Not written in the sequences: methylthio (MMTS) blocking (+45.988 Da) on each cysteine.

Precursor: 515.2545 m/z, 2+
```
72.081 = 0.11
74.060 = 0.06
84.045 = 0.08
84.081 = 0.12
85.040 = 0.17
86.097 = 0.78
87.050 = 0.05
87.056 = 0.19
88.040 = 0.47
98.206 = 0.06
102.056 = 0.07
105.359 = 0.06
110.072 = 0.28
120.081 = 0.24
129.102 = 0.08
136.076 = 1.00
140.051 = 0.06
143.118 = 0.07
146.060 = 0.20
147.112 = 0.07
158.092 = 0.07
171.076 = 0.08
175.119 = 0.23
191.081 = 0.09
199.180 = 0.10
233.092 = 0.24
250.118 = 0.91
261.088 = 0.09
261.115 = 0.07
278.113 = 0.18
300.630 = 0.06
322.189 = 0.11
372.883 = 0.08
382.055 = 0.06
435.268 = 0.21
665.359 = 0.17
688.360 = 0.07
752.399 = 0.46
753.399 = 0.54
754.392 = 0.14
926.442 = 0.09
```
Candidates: {"NYSTELFR": "99%"}
Mods: none
Theoretical neutral mass: 1028.4927 Da
Precursor error: +1.7 ppm
Matched intensity: 58%
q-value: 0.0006
Residues whose order the peaks leave open: N1-Y2, T4-E5
Explained peaks:
```
72.081 = 0.11 <none>
74.060 = 0.06 <imm(T)>
84.045 = 0.08 <imm(E-18)>
84.081 = 0.12 <none>
85.040 = 0.17 <none>
86.097 = 0.78 <imm(L/I)>
87.050 = 0.05 <none>
87.056 = 0.19 <a1>
88.040 = 0.47 <none>
98.206 = 0.06 <none>
102.056 = 0.07 <imm(E)>
105.359 = 0.06 <none>
110.072 = 0.28 <none>
120.081 = 0.24 <imm(F)>
129.102 = 0.08 <none>
136.076 = 1.00 <imm(Y)>
140.051 = 0.06 <none>
143.118 = 0.07 <none>
146.060 = 0.20 <none>
147.112 = 0.07 <none>
158.092 = 0.07 <y1-17>
171.076 = 0.08 <none>
175.119 = 0.23 <y1>
191.081 = 0.09 <none>
199.180 = 0.10 <none>
233.092 = 0.24 <none>
250.118 = 0.91 <a2>
261.088 = 0.09 <b2-17>
261.115 = 0.07 <none>
278.113 = 0.18 <b2>
300.630 = 0.06 <none>
322.189 = 0.11 <y2>
372.883 = 0.08 <none>
382.055 = 0.06 <none>
435.268 = 0.21 <y3>
665.359 = 0.17 <y5>
688.360 = 0.07 <none>
752.399 = 0.46 <y6>
753.399 = 0.54 <none>
754.392 = 0.14 <none>
926.442 = 0.09 <none>
```

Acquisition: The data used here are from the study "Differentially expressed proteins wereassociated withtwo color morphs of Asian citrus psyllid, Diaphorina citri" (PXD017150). Taxonomy: Diaphorina citri. The proteins were cleaved with trypsin. The instrument in this experiment was Q Exactive.